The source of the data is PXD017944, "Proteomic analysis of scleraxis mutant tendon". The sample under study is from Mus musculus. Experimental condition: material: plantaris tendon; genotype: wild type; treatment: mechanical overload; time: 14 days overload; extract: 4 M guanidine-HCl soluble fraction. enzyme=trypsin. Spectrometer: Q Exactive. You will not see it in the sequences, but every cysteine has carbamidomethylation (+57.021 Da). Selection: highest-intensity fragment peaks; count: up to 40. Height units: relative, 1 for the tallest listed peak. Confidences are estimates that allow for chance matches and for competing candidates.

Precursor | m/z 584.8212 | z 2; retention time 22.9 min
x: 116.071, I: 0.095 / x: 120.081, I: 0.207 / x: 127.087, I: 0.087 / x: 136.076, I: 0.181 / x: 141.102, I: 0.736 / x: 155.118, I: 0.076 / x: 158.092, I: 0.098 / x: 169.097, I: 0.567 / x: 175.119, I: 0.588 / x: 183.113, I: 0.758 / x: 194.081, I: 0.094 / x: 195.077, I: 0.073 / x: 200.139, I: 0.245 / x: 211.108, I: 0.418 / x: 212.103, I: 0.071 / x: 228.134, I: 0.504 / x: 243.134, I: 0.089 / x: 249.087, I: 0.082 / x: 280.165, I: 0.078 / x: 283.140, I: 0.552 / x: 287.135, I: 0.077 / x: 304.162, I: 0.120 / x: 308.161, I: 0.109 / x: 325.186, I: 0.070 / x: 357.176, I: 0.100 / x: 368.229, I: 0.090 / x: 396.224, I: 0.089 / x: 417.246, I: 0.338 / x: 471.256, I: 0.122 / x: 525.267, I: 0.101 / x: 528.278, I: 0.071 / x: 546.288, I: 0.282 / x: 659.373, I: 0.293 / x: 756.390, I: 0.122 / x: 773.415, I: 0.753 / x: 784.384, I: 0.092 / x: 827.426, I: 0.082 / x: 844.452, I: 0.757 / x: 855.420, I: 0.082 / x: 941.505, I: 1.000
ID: LNPANLELER (near certain, 99%)
Precursor error: +2.6 ppm
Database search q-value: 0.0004
Residues whose order the peaks leave open: none
Annotated peaks: int(PA-CO) at 141.10, y1-NH3 at 158.09, int(PA) at 169.10, y1 at 175.12, a2 at 200.14, b2-NH3 at 211.11, int(NP) at 212.10, b2 at 228.13, int(LE) at 243.13, int(NPA) at 283.14, y2-NH3 at 287.14, y2 at 304.16, b3-NH3 at 308.16, b3 at 325.19, int(NLE) at 357.18, a4 at 368.23, b4 at 396.22, y3 at 417.25, y8++ at 471.26, int(PANLE) at 525.27, y9++ at 528.28, y4 at 546.29, y5 at 659.37, y6-NH3 at 756.39, y6 at 773.42, y7-NH3 at 827.43, y7 at 844.45, y8 at 941.51